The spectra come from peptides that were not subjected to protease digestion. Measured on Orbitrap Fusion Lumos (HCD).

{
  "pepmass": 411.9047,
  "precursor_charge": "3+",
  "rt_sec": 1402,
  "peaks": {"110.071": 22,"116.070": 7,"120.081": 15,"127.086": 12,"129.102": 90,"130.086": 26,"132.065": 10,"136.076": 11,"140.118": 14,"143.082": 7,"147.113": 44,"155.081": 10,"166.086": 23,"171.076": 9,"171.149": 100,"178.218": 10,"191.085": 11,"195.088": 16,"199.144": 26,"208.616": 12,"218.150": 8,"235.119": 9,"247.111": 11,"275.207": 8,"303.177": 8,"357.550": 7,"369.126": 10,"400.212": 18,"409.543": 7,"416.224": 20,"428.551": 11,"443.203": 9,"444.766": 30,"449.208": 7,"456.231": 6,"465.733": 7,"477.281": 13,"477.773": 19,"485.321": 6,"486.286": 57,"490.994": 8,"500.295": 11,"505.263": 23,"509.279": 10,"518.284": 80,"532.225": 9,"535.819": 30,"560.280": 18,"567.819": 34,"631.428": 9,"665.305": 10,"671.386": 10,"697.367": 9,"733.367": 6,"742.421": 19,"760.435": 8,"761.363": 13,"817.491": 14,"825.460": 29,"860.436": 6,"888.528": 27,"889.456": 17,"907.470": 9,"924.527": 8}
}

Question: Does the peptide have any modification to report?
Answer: Yes, as follows: oxidation on M3.

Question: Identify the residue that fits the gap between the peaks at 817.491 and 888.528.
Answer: The match is alanine (A): gap 71.037, residue mass 71.037.

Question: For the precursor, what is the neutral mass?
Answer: First m/z − 1.00728, then × 3: 1232.692 Da.

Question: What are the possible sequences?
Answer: VVM[Oxidation]AADRSLKK (confidence 99%)

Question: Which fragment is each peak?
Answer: y1-18 (129.102); y1-17 (130.086); y1 (147.113); a2 (171.149); b2 (199.144); y2 (275.207); y8^2 (444.766); int(RSLK) (485.321); y9-64^2 (486.286); y9-18^2 (509.279); y9^2 (518.284); y10-64^2 (535.819); y10^2 (567.819); y5 (631.428); y7 (817.491); y8 (888.528)

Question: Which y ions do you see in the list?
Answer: y1, y2, y5, y7, y8, y9 and y10.

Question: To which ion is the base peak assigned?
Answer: m/z 171.149: a2, the first 2 residues (VV), charge 1+, minus CO.

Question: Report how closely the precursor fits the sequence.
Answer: The m/z calculates to 411.9043, so the error is +1.0 ppm.